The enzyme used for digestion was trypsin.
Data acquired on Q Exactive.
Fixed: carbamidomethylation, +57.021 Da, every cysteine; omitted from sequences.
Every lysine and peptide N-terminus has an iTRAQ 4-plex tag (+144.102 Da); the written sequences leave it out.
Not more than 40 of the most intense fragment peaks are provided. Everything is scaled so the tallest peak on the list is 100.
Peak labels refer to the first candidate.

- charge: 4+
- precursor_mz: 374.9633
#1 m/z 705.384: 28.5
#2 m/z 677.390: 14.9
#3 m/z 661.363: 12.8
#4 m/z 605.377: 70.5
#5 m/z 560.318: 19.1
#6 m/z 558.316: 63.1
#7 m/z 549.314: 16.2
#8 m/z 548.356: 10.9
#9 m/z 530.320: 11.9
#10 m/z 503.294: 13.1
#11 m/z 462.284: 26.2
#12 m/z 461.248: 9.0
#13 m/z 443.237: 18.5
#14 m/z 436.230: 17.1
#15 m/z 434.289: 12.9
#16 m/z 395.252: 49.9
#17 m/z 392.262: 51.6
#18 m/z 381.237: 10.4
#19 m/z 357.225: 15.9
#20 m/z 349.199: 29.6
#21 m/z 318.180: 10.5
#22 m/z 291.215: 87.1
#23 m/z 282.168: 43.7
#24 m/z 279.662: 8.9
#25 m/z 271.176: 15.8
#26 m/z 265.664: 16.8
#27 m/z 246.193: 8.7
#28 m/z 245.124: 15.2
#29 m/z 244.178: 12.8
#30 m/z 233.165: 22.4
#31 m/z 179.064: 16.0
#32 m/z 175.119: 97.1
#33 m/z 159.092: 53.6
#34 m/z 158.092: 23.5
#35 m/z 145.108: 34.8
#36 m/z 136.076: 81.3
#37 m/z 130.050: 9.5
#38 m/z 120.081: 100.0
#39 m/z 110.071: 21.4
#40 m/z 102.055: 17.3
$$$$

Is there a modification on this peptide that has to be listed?
Modifications to report: none.

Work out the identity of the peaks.
m/z 291.215: y1
m/z 392.262: y2
m/z 282.168: b1
m/z 395.252: b2
m/z 558.316: b3
m/z 279.662: b3^2+
m/z 705.384: b4
m/z 503.294: y3-H2O
m/z 560.318: y4-H2O
m/z 661.363: y5-H2O
m/z 530.320: a3
m/z 677.390: a4
m/z 102.055: imm(E)
m/z 110.071: imm(H)
m/z 120.081: imm(F)
m/z 136.076: imm(Y)
m/z 145.108: whole tag

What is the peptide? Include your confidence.
HIYFITGETK, high

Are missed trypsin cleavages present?
No site was missed.